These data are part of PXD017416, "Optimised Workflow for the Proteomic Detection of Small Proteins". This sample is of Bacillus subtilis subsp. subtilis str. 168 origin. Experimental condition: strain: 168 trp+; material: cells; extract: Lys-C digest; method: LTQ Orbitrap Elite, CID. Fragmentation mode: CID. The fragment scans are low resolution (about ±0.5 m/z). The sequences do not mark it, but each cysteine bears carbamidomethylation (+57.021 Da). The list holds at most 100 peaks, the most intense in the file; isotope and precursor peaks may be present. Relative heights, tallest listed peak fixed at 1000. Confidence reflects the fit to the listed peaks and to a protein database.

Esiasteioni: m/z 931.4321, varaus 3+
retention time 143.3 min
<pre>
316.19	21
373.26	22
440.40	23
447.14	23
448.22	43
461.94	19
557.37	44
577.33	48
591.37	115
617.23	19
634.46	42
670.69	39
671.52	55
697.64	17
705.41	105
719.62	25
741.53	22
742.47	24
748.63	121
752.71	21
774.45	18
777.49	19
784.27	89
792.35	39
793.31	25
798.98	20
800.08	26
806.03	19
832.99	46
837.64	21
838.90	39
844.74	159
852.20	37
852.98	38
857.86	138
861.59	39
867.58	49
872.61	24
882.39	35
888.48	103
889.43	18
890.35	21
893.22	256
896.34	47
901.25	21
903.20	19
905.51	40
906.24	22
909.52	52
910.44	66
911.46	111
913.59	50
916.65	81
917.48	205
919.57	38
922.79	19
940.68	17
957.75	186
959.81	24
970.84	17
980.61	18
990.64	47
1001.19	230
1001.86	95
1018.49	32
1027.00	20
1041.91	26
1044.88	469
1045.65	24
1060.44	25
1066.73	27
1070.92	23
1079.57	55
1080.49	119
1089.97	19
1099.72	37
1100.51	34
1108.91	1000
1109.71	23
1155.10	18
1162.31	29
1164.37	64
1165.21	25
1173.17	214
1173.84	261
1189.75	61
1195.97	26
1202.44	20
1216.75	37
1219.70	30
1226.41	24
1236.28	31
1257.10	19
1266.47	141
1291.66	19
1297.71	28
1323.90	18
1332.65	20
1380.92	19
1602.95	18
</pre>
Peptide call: (+43.01)-SMWEGASSEAFADQYEQLKPSFIK
ID confidence: 90%
Close rivals: none close
Modifications: carbamylation on the N-terminus | Precursor mass error: -2.0 ppm | Intensity explained: 57% | Bonds covered: 14 of 23 | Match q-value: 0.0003 | From protein: Protein YukE (yukE, C0SP85) | Location: 42-65 | Precursor neutral mass: 2791.274 Da | Residues the ladder does not order: D13-L18, P20-K24
Annotation: 448.22 [b3], 577.33 [b4], 591.37 [y5], 634.46 [b5], 705.41 [b6], 719.62 [y6], 748.63 [y12++], 784.27 [y13++], 792.35 [b7], 793.31 [b7 isotope], 844.74 [y22+++], 857.86 [y14++], 888.48 [y23+++], 893.22 [y15++], 957.75 [y16++], 1001.19 [y17++], 1044.88 [y18++], 1079.57 [b10], 1080.49 [y19++], 1108.91 [y20++], 1173.17 [y21++], 1266.47 [y22++], 1297.71 [b12]